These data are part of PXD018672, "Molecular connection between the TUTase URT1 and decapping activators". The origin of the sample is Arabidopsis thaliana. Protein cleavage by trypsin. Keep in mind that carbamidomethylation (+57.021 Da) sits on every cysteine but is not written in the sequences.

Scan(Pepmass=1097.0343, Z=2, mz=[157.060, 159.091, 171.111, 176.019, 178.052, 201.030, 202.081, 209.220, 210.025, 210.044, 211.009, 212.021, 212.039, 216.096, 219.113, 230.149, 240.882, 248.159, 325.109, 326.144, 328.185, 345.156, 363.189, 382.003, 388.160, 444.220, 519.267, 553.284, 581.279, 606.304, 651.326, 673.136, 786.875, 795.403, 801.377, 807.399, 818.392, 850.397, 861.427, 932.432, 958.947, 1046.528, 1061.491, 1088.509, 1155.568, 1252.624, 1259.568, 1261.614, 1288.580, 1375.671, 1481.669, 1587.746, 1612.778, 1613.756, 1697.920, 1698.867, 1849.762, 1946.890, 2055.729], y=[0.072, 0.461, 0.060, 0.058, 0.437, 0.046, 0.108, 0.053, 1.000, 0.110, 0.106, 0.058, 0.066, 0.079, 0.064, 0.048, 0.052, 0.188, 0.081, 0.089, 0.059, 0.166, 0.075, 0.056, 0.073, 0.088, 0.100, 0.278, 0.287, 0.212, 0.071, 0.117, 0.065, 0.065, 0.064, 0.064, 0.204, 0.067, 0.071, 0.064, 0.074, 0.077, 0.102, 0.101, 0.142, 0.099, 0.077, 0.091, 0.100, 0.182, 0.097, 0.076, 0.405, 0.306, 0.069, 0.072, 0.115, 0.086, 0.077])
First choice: TGWVHPNINLENPDSGVDTK
Confidence in the match: very high, 99%
Could also be: none
PTMs: none
Theoretical neutral mass: 2192.0498 Da
Intensity explained: 43%
Bonds covered: 12 of 19
Precursor neutral mass: 2192.054 Da
Peak assignments:
mz,ion
159.091,imm(W)
230.149,y2-H2O
248.159,y2
345.156,b3
363.189,y3
444.220,b4
519.267,y5
553.284,a5
581.279,b5
606.304,y6
801.377,y8-NH3
818.392,y8
932.432,y9
1046.528,y19(2+)
1061.491,y10
1088.509,precursor-NH3(2+)
1261.614,b11
1288.580,y12
1375.671,b12
1587.746,b14
1612.778,y15